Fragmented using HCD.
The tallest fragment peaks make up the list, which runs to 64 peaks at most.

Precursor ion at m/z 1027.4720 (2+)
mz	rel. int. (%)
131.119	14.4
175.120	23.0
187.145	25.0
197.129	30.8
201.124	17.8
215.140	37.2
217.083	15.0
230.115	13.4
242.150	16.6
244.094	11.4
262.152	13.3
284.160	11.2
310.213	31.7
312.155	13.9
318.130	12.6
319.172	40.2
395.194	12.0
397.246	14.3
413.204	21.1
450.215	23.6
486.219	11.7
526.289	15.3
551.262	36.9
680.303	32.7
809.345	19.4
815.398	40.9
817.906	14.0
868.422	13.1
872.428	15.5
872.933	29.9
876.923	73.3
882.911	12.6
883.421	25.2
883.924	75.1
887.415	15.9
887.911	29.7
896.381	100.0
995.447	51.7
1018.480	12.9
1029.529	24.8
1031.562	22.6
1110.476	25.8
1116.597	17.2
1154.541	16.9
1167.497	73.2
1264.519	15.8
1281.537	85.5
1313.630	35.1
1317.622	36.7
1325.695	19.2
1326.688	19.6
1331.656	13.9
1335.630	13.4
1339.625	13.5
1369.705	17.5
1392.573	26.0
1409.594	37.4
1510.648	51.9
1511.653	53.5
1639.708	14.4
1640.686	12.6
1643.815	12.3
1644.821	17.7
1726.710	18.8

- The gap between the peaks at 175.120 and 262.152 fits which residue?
  Observed difference: 87.032. Matching residue: serine (S). Residue mass: 87.032.

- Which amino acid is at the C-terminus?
  Residue: arginine (R).

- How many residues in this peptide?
  A total of 19 residues.

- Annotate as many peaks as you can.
  175.12 [y1] | 262.15 [y2] | 319.17 [y3] | 450.22 [y4] | 551.26 [y5] | 680.30 [y6] | 809.35 [y7] | 896.38 [y8] | 995.45 [y9] | 1110.48 [y10] | 1167.50 [y11] | 1281.54 [y12] | 1409.59 [y13] | 1510.65 [y14] | 1726.71 [y16] | 215.14 [b2] | 1264.52 [y12-NH3] | 1392.57 [y13-NH3] | 197.13 [b2-H2O] | 310.21 [b3-H2O] | 397.25 [b4-H2O] | 526.29 [b5-H2O] | 187.15 [a2] | 201.12 [internal-LS] | 217.08 [internal-SE] | 230.12 [internal-TQ] | 318.13 [internal-SET] | 1511.65 [y14 isotope]

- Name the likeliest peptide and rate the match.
  LTLSETQNGDVSEETMGSR (prob. 99%)

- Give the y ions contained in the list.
  y1, y2, y3, y4, y5, y6, y7, y8, y9, y10, y11, y12, y13, y14 and y16.

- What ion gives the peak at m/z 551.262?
  The peak at m/z 551.262 belongs to y5, i.e. the last 5 residues (TMGSR), charge 1+.

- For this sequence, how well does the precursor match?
  Calc. m/z 1027.4708, error +1.2 ppm.

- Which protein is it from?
  ATP-dependent RNA helicase DDX18 (DDX18, Q9NVP1), residues 33 to 51.